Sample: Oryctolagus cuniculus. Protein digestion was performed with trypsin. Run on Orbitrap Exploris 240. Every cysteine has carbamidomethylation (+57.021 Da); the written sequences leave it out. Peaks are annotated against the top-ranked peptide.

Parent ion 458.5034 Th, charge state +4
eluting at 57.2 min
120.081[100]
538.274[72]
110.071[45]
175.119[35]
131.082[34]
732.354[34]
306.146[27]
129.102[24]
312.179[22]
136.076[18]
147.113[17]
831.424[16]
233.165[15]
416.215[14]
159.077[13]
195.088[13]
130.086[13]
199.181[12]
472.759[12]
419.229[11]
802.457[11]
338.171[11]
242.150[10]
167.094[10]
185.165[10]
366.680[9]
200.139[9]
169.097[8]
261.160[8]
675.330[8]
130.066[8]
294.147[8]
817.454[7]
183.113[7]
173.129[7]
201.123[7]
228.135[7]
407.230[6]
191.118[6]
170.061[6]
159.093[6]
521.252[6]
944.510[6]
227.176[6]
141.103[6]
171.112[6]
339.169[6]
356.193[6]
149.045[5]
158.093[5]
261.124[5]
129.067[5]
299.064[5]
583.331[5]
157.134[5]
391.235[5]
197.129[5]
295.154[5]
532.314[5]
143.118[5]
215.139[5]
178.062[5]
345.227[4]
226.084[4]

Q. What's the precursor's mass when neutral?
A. Mass (neutral) 1829.984 Da, computed as (m/z − 1.00728) × 4.

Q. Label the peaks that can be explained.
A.
m/z 175.119: y1+ +R
m/z 312.179: y2+ +H
m/z 538.274: y4+ +PE
m/z 675.330: y5+ +H
m/z 338.171: y5++
m/z 732.354: y6+ +G
m/z 366.680: y6++
m/z 831.424: y7+ +V
m/z 416.215: y7++
m/z 944.510: y8+ +L
m/z 472.759: y8++
m/z 159.077: b2+ +SA
m/z 306.146: b3+ +F
m/z 419.229: b4+ +L
m/z 532.314: b5+ +L
m/z 158.093: y1-NH3+
m/z 295.154: y2-NH3+
m/z 521.252: y4-NH3+
m/z 131.082: a2+
m/z 391.235: a4+
m/z 167.094: int. GH-CO
m/z 195.088: int. GH
m/z 199.181: int. LL-CO
m/z 200.139: int. NL-CO
m/z 227.176: int. LL
m/z 228.135: int. NL
m/z 233.165: int. FL-CO
m/z 242.150: int. LQ
m/z 261.160: int. FL
m/z 356.193: int. LQN
m/z 110.071: immonium H
m/z 120.081: immonium F

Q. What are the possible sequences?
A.
1. SAFLLQNLLVGHPEHR [0.99]